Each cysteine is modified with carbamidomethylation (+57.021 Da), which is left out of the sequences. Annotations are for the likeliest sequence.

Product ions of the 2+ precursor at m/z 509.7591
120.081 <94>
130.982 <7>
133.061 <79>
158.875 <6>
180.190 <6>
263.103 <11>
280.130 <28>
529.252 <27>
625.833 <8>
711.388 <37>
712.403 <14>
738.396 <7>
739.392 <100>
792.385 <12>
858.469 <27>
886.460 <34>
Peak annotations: 133.061: y1 +N, 280.130: y2 +F, 529.252: b4, 739.392: b6 +PI, 886.460: b7 +F, 263.103: y2-NH3, 858.469: a7, 120.081: imm F
Best candidate: REWGPIFN
P(correct): 75%
Alternatives: none of these (25%)
Precursor neutral mass: 1017.504 Da

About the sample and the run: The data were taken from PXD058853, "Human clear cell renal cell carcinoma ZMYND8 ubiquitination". The biological source of the sample is Homo sapiens. Protein cleavage by trypsin. Data were collected on LTQ Orbitrap Elite. Multiply charged fragments may be listed at their singly charged m/z, since the data were charge-deconvoluted.